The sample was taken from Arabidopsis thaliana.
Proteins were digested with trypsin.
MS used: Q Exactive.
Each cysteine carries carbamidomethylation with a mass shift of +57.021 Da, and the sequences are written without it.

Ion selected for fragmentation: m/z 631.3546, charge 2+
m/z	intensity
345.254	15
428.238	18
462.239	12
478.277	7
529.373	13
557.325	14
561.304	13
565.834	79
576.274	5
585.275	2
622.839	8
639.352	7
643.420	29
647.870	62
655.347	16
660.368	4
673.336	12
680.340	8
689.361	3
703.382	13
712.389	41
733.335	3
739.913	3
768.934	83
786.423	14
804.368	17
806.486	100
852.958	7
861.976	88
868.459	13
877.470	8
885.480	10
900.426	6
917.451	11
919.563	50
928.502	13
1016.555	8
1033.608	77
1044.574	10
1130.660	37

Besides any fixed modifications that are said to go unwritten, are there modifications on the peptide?
No, there is none to report.

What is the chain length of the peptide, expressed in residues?
A total of 11 residues.

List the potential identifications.
MPNIYNALVVK, probability 99%

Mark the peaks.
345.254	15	y3
428.238	18	?
462.239	12	int IYNA
478.277	7	?
529.373	13	y5
557.325	14	y10-17^2+
561.304	13	?
565.834	79	y10^2+
576.274	5	?
585.275	2	?
622.839	8	prec-17^2+
639.352	7	?
643.420	29	y6
647.870	62	?
655.347	16	?
660.368	4	?
673.336	12	int PNIYNA
680.340	8	?
689.361	3	?
703.382	13	?
712.389	41	?
733.335	3	b6
739.913	3	?
768.934	83	?
786.423	14	?
804.368	17	b7
806.486	100	y7
852.958	7	?
861.976	88	?
868.459	13	?
877.470	8	?
885.480	10	?
900.426	6	b8-17
917.451	11	b8
919.563	50	y8
928.502	13	?
1016.555	8	?
1033.608	77	y9
1044.574	10	?
1130.660	37	y10

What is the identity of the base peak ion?
The m/z 806.486 peak is y7, meaning the last 7 residues (YNALVVK), charge 1+.

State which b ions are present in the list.
b6, b7 and b8.